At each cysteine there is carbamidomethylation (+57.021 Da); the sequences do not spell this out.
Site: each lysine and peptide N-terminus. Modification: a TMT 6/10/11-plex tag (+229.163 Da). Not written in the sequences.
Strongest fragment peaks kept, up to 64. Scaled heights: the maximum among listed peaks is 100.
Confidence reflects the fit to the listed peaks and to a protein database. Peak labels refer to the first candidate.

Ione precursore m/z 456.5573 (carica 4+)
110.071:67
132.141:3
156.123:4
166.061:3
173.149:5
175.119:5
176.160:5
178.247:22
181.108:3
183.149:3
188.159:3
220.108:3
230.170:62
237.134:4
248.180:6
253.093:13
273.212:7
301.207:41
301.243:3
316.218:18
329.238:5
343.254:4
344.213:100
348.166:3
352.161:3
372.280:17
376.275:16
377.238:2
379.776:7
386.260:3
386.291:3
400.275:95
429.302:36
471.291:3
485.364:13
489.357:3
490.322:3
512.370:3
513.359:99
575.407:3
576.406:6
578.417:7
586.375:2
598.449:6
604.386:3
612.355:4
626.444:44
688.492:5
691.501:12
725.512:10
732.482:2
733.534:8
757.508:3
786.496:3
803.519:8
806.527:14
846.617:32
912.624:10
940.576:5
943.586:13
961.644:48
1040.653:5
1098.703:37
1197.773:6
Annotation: y1 (376.275); y2 (733.534); y3 (846.617); y4 (961.644); y5 (1098.703); y6 (1197.773); b1 (301.207); b2 (400.275); b3 (513.359); b4 (626.444); b5 (725.512); a1 (273.212); a2 (372.280); a3 (485.364); a4 (598.449); internal VH (237.134); internal HD (253.093); internal VHD (352.161); internal DIK (586.375); immonium H (110.071); tag ion (230.170)
Likeliest peptide: AVILVHDIKK
Confidence in the match: 0.99
Close rivals: -
Modified residues: only the fixed ones | Chemical formula: C77[13C]12H154N17[15N]3O19 | Monoisotopic mass: 1822.2013 Da | Bond coverage: 9 of 9 | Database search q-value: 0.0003 | Precursor neutral mass: 1822.200 Da

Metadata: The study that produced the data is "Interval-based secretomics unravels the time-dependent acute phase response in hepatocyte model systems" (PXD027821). Material from Homo sapiens was analysed. Recorded for this sample: material: secretome (cell culture supernatant). Protease used: trypsin. Spectra from Q Exactive.